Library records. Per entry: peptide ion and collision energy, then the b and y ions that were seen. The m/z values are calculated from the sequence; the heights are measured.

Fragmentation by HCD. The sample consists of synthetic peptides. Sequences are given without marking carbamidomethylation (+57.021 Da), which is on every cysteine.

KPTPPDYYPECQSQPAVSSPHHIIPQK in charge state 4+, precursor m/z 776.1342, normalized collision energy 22
147.113;1 "y1"
226.155;4 "b2"
275.171;1 "y2"
327.203;3 "b3"
368.229;1 "y6^2"
372.224;15 "y3"
400.203;1 "b7^2"
436.759;1 "y7^2"
470.933;15 "y13^3"
481.735;5 "b8^2"
485.308;2 "y4"
513.619;1 "y14^3"
528.801;1 "y9^2"
530.261;4 "b9^2"
542.630;1 "y15^3"
572.317;3 "y10^2"
585.316;2 "y16^3"
594.782;7 "b10^2"
598.392;1 "y5"
621.851;3 "y11^2"
636.335;2 "b6"
638.660;10 "y17^3"
657.370;3 "y12^2"
705.896;100 "y13^2"
714.025;62 "y19^3"
735.451;1 "y6"
738.827;13 "b12^2"
768.379;6 "y20^3"
769.926;8 "y14^2"
782.343;11 "b13^2"
799.398;14 "b7"
813.442;25 "y15^2"
835.381;1 "b22^3"
846.372;15 "b14^2"
877.471;8 "y16^2"
894.898;1 "b15^2"
925.778;1 "y24^3"
930.417;1 "b16^2"
957.486;10 "y17^2"
959.461;1 "y25^3"
962.462;29 "b8"
969.563;1 "y8"
979.951;1 "b17^2"
1022.007;3 "y18^2"
1023.467;1 "b18^2"
1070.534;13 "y19^2"
1143.627;1 "y10"
1188.557;6 "b10"
1242.695;1 "y11"
1348.588;2 "b11"
1410.785;1 "y13"
1476.646;1 "b12"
1563.678;1 "b13"
1691.737;1 "b14"

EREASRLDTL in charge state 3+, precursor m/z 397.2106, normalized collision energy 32
132.102;14 "y1"
286.151;2 "b2"
365.186;11 "b6^2"
421.728;3 "b7^2"
479.241;100 "b8^2"
486.231;1 "b4"
529.765;6 "b9^2"
573.263;1 "b5"

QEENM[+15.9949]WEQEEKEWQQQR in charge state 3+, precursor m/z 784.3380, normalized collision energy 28
175.119;10 "y1"
258.108;22 "b2"
303.178;9 "y2"
373.191;6 "y5^2"
387.151;7 "b3"
431.236;18 "y3"
501.759;20 "y7^2"
559.295;30 "y4"
566.281;19 "y8^2"
630.802;23 "y9^2"
694.831;46 "y10^2"
745.374;42 "y5"
759.353;80 "y11^2"
852.392;100 "y12^2"
874.417;36 "y6"
925.910;34 "y13^2"
982.931;29 "y14^2"
1002.512;10 "y7"
1047.453;47 "y15^2"
1111.974;9 "y16^2"
1131.554;6 "y8"
1260.597;2 "y9"
1388.655;1 "y10"

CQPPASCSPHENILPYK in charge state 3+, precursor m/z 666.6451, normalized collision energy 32
147.113;14 "y1"
289.096;43 "b2"
310.176;11 "y2"
386.149;2 "b3"
407.229;81 "y3"
520.313;10 "y4"
555.801;3 "y9^2"
722.848;4 "y12^2"
747.440;3 "y6"
758.367;6 "y13^2"
806.893;50 "y14^2"
855.419;100 "y15^2"
876.483;4 "y7"
1110.594;7 "y9"

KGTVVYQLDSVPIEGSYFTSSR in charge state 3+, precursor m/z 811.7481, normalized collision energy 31
175.119;19 "y1"
349.183;4 "y3"
386.240;5 "b4"
388.719;8 "b7^2"
445.261;4 "b8^2"
450.231;12 "y4"
485.308;18 "b5"
502.774;5 "b9^2"
546.290;7 "b10^2"
597.299;20 "y5"
622.301;63 "y11^2"
648.372;9 "b6"
760.362;14 "y6"
776.430;23 "b7"
847.394;20 "y7"
889.514;8 "b8"
904.416;57 "y8"
1004.541;10 "b9"
1033.458;63 "y9"
1086.547;3 "b20^2"
1091.573;26 "b10"
1146.543;18 "y10"
1190.642;39 "b11"
1243.595;100 "y11"

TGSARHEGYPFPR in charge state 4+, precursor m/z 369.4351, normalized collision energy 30
136.589;3 "y2^2"
159.076;5 "b2"
175.119;46 "y1"
210.124;1 "y3^2"
258.650;9 "y4^2"
266.128;1 "b8^3"
272.172;100 "y2"
305.656;6 "b6^2"
370.178;11 "b7^2"
398.688;69 "b8^2"
419.240;14 "y3"
473.247;3 "b5"
480.220;29 "b9^2"
516.293;26 "y4"
610.306;7 "b6"
687.339;1 "y12^2"
736.378;1 "y6"
739.348;3 "b7"
796.370;16 "b8"
959.433;4 "b9"